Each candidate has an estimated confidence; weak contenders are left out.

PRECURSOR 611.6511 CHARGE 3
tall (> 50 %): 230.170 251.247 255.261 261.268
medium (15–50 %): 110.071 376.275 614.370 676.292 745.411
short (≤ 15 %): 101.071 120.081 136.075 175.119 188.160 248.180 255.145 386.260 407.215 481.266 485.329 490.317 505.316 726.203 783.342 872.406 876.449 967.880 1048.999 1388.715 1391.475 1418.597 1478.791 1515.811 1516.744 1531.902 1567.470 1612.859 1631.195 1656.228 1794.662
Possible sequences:
1) (+229.16)-GC(+57.02)NDPVPTC(+57.02)LGGK(+229.16)	high, 90%
Molecular formula: C71[13C]8H131N19[15N]2O24S2 | Monoisotopic mass: 1831.9326 Da | Mass error: -0.6 ppm | Intensity explained: 18% | Bond coverage: 4 of 12 | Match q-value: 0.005 | Neutral mass: 1831.931 Da | Residues whose order the peaks leave open: G1-D4, P5-V6, P7-L10
Marked peaks: 376.28 y1 +K(+229.16); 490.32 y3 +GG; 481.27 y7²⁺; 676.29 b4; 872.41 b6 +PV; 230.17 intact tag

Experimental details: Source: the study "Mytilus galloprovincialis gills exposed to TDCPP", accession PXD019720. Sample organism: Mytilus galloprovincialis. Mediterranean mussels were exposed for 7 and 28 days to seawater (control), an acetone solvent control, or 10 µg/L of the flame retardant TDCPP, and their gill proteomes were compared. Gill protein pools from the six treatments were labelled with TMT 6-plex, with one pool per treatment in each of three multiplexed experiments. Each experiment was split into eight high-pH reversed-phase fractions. Sample conditions: run type: fraction series; material: gills; mixed conditions: control, solvent control (acetone) and TDCPP 10 µg/L at 7 and 28 days; extract: high pH reversed-phase peptide fraction; fraction: fraction 5. The protease used was trypsin. MS/MS acquired on LTQ Orbitrap Elite.